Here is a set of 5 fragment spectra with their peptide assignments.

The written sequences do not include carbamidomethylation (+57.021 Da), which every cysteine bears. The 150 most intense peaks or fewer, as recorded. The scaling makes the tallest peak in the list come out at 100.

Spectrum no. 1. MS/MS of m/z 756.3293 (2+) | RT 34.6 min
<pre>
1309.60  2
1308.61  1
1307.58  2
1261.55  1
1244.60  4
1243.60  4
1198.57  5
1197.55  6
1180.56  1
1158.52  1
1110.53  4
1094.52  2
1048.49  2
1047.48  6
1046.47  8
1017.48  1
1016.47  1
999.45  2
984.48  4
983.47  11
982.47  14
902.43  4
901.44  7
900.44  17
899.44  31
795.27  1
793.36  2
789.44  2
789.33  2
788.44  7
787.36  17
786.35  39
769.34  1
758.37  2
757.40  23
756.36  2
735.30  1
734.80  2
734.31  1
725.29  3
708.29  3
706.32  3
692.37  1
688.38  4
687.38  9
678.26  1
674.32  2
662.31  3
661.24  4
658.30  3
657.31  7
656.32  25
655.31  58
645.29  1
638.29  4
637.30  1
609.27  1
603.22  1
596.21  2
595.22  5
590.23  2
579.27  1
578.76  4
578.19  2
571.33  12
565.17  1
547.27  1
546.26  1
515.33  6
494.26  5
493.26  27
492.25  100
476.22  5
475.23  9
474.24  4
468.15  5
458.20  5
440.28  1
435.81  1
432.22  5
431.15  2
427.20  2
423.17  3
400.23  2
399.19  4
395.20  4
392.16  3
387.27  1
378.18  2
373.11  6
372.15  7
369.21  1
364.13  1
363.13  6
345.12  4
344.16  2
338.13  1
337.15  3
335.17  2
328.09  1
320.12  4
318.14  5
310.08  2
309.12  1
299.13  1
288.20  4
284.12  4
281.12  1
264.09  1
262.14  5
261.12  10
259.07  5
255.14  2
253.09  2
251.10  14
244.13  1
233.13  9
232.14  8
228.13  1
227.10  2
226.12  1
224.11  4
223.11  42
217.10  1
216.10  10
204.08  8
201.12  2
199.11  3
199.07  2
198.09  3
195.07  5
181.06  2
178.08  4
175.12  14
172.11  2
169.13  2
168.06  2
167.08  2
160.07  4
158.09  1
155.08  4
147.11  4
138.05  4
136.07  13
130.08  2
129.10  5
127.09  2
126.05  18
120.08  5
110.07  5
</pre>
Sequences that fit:
1) SYSQM[+15.9949]LMYPYGR | secure
Mass error: -9.5 ppm
Stretches of unproven order: S1-Y2
Fragment annotation: 136.07 is immonium Y, 158.09 is y1-NH3, 175.12 is y1, 198.09 is internal SQ-H2O, 216.10 is internal SQ, 217.10 is internal SQ isotope, 223.11 is a2, 224.11 is a2 isotope, 232.14 is y2, 251.10 is b2, 261.12 is internal M[+15.9949]L, 318.14 is internal PYG, 320.12 is b3-H2O, 338.13 is b3, 345.12 is internal SQM[+15.9949]-H2O, 363.13 is internal SQM[+15.9949], 378.18 is y3-NH3, 392.16 is internal M[+15.9949]LM, 395.20 is y3, 474.24 is y4-H2O, 475.23 is y4-NH3, 492.25 is y4, 493.26 is y4 isotope, 494.26 is y4 2nd isotope, 595.22 is b5-H2O, 638.29 is y5-NH3, 655.31 is y5, 656.32 is y5 isotope, 662.31 is b6-CH4SO, 708.29 is b6-H2O, 786.35 is y6, 787.36 is y6 isotope, 899.44 is y7, 900.44 is y7 isotope, 901.44 is y7 2nd isotope, 982.47 is y8-CH4SO, 983.47 is y8-CH4SO isotope, 984.48 is y8-CH4SO 2nd isotope, 1046.47 is y8, 1047.48 is y8 isotope, 1110.53 is y9-CH4SO, 1197.55 is y10-CH4SO, 1198.57 is y10-CH4SO isotope, 1261.55 is y10

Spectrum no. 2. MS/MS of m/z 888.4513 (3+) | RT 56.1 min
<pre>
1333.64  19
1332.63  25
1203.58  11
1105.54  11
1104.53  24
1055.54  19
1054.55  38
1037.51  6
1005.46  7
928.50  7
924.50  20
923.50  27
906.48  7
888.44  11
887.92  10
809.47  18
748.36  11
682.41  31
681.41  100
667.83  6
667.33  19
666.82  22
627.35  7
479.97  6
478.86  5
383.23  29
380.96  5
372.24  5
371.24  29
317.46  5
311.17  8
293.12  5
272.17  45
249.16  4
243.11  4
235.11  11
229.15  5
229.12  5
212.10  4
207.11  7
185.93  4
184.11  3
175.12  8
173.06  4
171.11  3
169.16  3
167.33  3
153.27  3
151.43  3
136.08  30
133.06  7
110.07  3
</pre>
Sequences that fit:
1) LGELPHDQDVVEYIMNQPNVVPR picked at isotope +1 | probable
Stretches of unproven order: L1-G2, E3-D9, P18-V20
Fragment annotation: 110.07 is immonium H, 136.08 is immonium Y, 171.11 is b2, 175.12 is y1, 184.11 is internal PN-CO, 212.10 is internal PN, 229.12 is internal VE, 272.17 is y2, 311.17 is internal PNV, 371.24 is y3, 666.82 is b12++, 667.33 is b12++ isotope, 667.83 is b12++ 2nd isotope, 681.41 is y6, 682.41 is y6 isotope, 748.36 is b13++, 809.47 is y7, 906.48 is y8-NH3, 923.50 is y8, 924.50 is y8 isotope, 1005.46 is b9, 1037.51 is y9-NH3, 1054.55 is y9, 1104.53 is b10, 1203.58 is b11, 1332.63 is b12, 1333.64 is b12 isotope

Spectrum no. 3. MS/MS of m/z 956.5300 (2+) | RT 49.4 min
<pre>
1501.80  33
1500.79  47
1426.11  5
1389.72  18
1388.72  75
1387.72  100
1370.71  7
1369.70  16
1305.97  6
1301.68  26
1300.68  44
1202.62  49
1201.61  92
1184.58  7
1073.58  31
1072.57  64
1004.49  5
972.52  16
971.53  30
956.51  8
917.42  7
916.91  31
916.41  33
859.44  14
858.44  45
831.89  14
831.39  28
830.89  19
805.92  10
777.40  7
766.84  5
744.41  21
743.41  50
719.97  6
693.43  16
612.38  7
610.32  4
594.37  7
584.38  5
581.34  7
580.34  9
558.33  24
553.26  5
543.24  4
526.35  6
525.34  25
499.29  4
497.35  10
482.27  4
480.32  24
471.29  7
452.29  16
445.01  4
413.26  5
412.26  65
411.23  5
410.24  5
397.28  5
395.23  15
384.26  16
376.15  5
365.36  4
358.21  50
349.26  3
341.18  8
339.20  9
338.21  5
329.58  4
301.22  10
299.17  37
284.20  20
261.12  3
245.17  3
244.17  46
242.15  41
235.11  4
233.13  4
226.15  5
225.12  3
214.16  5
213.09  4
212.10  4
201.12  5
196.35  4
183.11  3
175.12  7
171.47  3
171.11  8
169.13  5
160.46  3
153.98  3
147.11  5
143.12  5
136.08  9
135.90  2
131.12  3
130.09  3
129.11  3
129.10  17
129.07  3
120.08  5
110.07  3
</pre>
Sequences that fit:
1) LGLQLSVETLDGQSINPK | secure
Mass error: +7.4 ppm
Stretches of unproven order: L1-G2, G12-Q13
Fragment annotation: 129.10 is y1-H2O, 130.09 is y1-NH3, 143.12 is a2, 147.11 is y1, 171.11 is b2, 183.11 is internal LS-H2O, 201.12 is internal LS, 212.10 is internal NP, 214.16 is internal LQ-CO, 226.15 is y2-H2O, 242.15 is internal LQ, 244.17 is y2, 245.17 is y2 isotope, 284.20 is b3, 299.17 is internal GLQ, 341.18 is y3-NH3, 358.21 is y3, 384.26 is a4, 395.23 is b4-NH3, 412.26 is b4, 413.26 is b4 isotope, 471.29 is y4, 497.35 is a5, 525.34 is b5, 526.35 is b5 isotope, 558.33 is y5, 584.38 is a6, 594.37 is b6-H2O, 612.38 is b6, 693.43 is b7-H2O, 743.41 is y7, 744.41 is y7 isotope, 805.92 is y15-H2O++, 858.44 is y8, 859.44 is y8 isotope, 971.53 is y9, 1072.57 is y10, 1073.58 is y10 isotope, 1184.58 is y11-NH3, 1201.61 is y11, 1202.62 is y11 isotope, 1300.68 is y12, 1301.68 is y12 isotope, 1369.70 is y13-H2O, 1370.71 is y13-H2O isotope, 1387.72 is y13, 1388.72 is y13 isotope, 1389.72 is y13 2nd isotope, 1500.79 is y14, 1501.80 is y14 isotope

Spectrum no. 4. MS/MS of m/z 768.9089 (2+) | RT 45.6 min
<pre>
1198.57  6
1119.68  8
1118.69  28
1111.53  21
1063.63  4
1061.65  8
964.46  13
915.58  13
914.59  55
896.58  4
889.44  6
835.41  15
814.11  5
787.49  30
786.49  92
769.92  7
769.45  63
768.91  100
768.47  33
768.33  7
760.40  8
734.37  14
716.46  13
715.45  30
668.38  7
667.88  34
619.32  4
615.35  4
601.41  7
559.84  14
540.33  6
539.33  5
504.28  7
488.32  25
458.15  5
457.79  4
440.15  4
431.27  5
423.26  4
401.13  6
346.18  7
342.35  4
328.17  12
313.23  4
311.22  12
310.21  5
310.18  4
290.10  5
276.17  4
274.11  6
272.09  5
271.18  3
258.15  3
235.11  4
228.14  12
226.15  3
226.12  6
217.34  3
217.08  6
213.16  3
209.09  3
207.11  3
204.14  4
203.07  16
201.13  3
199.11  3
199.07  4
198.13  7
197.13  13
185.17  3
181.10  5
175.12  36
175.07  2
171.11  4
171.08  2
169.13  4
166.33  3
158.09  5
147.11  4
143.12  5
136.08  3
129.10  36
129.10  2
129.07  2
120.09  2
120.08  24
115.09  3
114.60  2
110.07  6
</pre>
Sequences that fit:
1) SDSEGFKANLSLLR | secure
Mass error: +5.8 ppm
Stretches of unproven order: S1-D2, S11-L13
Fragment annotation: 120.08 is immonium F, 158.09 is y1-NH3, 175.07 is a2, 175.12 is y1, 199.07 is internal SE-H2O, 201.13 is internal LS, 203.07 is b2, 217.08 is internal SE, 228.14 is internal NL, 271.18 is y2-NH3, 272.09 is b3-H2O, 274.11 is internal SEG, 276.17 is internal FK, 290.10 is b3, 401.13 is b4-H2O, 457.79 is y8++, 458.15 is b5-H2O, 488.32 is y4, 559.84 is y10++, 601.41 is y5, 615.35 is y11-H2O++, 667.88 is y12++, 668.38 is y12++ isotope, 715.45 is y6, 716.46 is y6 isotope, 760.40 is p-NH3++, 768.91 is p++, 786.49 is y7, 787.49 is y7 isotope, 896.58 is y8-H2O, 914.59 is y8, 1061.65 is y9, 1118.69 is y10

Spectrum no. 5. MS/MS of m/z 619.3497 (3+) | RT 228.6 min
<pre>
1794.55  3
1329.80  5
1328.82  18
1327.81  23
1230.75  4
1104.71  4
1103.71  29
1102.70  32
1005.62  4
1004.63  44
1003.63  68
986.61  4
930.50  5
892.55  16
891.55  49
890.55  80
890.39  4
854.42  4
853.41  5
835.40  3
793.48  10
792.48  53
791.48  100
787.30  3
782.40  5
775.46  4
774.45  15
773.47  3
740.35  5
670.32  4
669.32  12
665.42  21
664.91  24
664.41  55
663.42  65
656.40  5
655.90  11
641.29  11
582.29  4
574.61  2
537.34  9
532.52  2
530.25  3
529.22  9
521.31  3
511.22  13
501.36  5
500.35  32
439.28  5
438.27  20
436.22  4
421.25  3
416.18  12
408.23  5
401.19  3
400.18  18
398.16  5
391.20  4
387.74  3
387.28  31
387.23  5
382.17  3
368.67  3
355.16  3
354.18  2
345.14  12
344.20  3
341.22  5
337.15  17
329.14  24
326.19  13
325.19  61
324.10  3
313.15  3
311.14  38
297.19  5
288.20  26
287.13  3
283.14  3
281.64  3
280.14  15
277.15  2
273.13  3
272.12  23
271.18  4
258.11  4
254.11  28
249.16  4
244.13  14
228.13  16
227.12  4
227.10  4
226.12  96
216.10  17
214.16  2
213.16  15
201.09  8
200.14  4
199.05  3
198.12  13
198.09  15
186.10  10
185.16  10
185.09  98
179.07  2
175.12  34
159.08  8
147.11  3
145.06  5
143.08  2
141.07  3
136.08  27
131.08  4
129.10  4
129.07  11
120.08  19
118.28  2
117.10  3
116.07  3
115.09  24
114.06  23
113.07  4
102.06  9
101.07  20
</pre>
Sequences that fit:
1) [+42.0106]-AASGAEPQVLVQYLVLR | secure
Mass error: +3.7 ppm
Stretches of unproven order: none
Fragment annotation: 101.07 is immonium Q, 102.06 is immonium E, 114.06 is b1, 129.07 is internal GA, 131.08 is internal AS-CO, 136.08 is immonium Y, 141.07 is internal AS-H2O, 145.06 is internal SG, 159.08 is internal AS, 175.12 is y1, 185.09 is b2, 185.16 is internal VL-CO, 186.10 is b2 isotope, 198.09 is internal ASG-H2O, 198.12 is internal PQ-CO, 200.14 is internal QV-CO, 201.09 is internal AE, 213.16 is internal VL, 214.16 is internal VL isotope, 216.10 is internal ASG, 226.12 is internal PQ, 227.10 is internal EP, 227.12 is internal PQ isotope, 228.13 is internal QV, 244.13 is a3, 249.16 is internal YL-CO, 254.11 is b3-H2O, 258.11 is internal GAE, 271.18 is y2-NH3, 272.12 is b3, 273.13 is b3 isotope, 277.15 is internal YL, 287.13 is internal ASGA, 288.20 is y2, 311.14 is b4-H2O, 325.19 is internal PQV, 326.19 is internal PQV isotope, 329.14 is b4, 337.15 is internal EPQ-H2O, 341.22 is internal QVL, 345.14 is internal SGAE, 355.16 is internal EPQ, 382.17 is b5-H2O, 387.28 is y3, 391.20 is internal VQY, 400.18 is b5, 401.19 is b5 isotope, 438.27 is internal PQVL, 439.28 is internal PQVL isotope, 500.35 is y4, 501.36 is y4 isotope, 511.22 is b6-H2O, 529.22 is b6, 537.34 is internal PQVLV, 655.90 is y11-NH3++, 656.40 is y11-NH3++ isotope, 663.42 is y5, 664.41 is y11++, 664.91 is y11++ isotope, 665.42 is y11++ 2nd isotope, 774.45 is y6-NH3, 791.48 is y6, 792.48 is y6 isotope, 793.48 is y6 2nd isotope, 835.40 is b9-H2O, 853.41 is b9, 854.42 is b9 isotope, 890.55 is y7, 891.55 is y7 isotope, 892.55 is y7 2nd isotope, 986.61 is y8-NH3, 1003.63 is y8, 1004.63 is y8 isotope, 1102.70 is y9, 1103.71 is y9 isotope, 1104.71 is y9 2nd isotope, 1230.75 is y10, 1327.81 is y11, 1328.82 is y11 isotope

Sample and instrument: The sample derives from Homo sapiens. Fragmentation = HCD.